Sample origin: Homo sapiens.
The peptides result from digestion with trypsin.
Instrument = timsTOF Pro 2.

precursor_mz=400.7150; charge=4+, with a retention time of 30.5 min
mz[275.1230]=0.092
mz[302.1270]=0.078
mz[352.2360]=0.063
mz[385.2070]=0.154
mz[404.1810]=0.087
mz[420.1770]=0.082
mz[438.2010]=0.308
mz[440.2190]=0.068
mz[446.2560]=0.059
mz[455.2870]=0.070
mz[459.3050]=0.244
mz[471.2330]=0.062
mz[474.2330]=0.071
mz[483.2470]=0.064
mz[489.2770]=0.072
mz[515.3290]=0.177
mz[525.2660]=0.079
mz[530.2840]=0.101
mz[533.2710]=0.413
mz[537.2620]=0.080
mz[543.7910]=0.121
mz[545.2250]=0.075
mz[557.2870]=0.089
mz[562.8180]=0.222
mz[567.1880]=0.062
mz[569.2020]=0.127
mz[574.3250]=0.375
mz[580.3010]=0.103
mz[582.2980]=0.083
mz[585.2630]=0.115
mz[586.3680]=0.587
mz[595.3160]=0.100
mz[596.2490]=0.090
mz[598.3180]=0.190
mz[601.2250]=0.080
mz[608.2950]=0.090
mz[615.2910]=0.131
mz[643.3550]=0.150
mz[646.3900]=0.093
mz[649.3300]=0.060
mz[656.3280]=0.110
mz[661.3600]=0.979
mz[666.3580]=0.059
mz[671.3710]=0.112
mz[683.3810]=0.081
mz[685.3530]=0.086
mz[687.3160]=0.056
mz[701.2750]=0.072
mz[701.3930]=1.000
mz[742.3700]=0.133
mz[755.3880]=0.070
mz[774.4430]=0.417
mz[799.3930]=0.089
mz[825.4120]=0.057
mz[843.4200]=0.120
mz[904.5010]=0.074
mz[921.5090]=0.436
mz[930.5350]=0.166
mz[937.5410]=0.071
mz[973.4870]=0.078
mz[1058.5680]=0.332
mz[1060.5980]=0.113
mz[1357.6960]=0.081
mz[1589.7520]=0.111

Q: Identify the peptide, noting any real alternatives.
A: AAVYHHFISDGVRK - 0.99

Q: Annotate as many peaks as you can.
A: y4 = 459.31; y5 = 574.33; y6 = 661.36; y7 = 774.44; y8 = 921.51; y9 = 1058.57; y10++ = 598.32; y6-H2O = 643.36; AVYH internal = 471.23

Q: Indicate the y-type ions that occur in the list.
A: y4, y5, y6, y7, y8, y9 and y10.

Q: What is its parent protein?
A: Complement C3 (C3, P01024), residues 914 to 927.

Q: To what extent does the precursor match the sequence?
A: Expected m/z 400.7152; deviation -0.5 ppm.